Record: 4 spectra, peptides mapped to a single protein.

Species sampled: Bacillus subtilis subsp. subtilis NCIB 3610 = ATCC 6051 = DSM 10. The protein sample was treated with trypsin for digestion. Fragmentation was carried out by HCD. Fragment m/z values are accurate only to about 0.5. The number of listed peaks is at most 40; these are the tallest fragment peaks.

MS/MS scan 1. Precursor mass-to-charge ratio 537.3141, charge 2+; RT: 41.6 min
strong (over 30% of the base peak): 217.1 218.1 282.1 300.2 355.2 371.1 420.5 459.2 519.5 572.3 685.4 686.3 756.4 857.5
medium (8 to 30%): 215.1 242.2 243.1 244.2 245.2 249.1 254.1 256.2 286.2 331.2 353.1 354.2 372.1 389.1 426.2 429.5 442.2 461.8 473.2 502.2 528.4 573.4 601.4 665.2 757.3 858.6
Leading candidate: DTTALLQIAK 0.99
Identified fragments: b2 217.1 | y2 218.1 | y3 331.2 | b4-H2O 371.1 | b4 389.1 | y8^2+ 429.5 | y4-NH3 442.2 | y4 459.2 | b5 502.2 | parent-H2O^2+ 528.4 | y5 572.3 | y5 isotope 573.4 | y6 685.4 | y6 isotope 686.3 | y7 756.4 | y7 isotope 757.3 | y8 857.5 | y8 isotope 858.6

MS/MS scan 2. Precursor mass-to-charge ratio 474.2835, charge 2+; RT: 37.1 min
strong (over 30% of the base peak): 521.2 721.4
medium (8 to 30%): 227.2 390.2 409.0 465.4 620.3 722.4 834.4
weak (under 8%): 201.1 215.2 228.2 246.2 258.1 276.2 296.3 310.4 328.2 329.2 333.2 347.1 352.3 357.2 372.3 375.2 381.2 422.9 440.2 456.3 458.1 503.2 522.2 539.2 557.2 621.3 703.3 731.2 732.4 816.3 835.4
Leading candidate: LLTVMGSVK 0.99
Identified fragments: b2 227.2 | y2 246.2 | b3 328.2 | y3 333.2 | y4-H2O 372.3 | y4 390.2 | y8-H2O^2+ 409.0 | parent-H2O^2+ 465.4 | y5-H2O 503.2 | y5 521.2 | y5 isotope 522.2 | y6 620.3 | y6 isotope 621.3 | y7-H2O 703.3 | y7 721.4 | y7 isotope 722.4 | y8-H2O 816.3 | y8 834.4 | y8 isotope 835.4

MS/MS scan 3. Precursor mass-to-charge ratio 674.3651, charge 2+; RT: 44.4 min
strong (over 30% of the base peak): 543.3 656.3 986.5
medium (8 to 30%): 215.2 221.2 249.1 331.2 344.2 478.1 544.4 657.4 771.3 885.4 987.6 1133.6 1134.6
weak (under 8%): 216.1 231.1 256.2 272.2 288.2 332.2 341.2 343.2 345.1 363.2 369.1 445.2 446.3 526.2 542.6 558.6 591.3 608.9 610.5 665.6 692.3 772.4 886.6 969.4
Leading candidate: LTFTNDIPSAIR 0.99
Identified fragments: b2 215.2 | y2 288.2 | y3-H2O 341.2 | b3-H2O 344.2 | b4-H2O 445.2 | y4 446.3 | y5-NH3 526.2 | y5 543.3 | y5 isotope 544.4 | y6 656.3 | y6 isotope 657.4 | parent-H2O^2+ 665.6 | b6 692.3 | y7 771.3 | y7 isotope 772.4 | y8 885.4 | y8 isotope 886.6 | y9-NH3 969.4 | y9 986.5 | y9 isotope 987.6 | y10 1133.6 | y10 isotope 1134.6

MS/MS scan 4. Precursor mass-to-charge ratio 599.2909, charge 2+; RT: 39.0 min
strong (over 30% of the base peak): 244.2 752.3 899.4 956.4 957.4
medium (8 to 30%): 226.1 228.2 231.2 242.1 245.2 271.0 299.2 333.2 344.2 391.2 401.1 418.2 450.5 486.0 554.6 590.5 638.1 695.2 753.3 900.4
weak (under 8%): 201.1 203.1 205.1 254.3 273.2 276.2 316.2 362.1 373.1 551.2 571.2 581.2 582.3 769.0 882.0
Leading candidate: AGIGFGGSC[Carbamidomethyl]FPK 0.99
Identified fragments: y2-H2O 226.1 | b3 242.1 | y2 244.2 | b4 299.2 | y3-H2O 373.1 | y3 391.2 | a5 418.2 | y8^2+ 450.5 | y4 551.2 | parent-H2O^2+ 590.5 | y6 695.2 | y7 752.3 | y7 isotope 753.3 | y8 899.4 | y8 isotope 900.4 | y9 956.4 | y9 isotope 957.4

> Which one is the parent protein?
UDP-glucose 6-dehydrogenase TuaD (tuaD, O32271).

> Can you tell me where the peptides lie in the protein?
LTFTNDIPSAIR (65-76), AGIGFGGSCFPK (253-264), DTTALLQIAK (265-274), LLTVMGSVK (301-309).

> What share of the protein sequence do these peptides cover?
43 out of 461 residues (9%).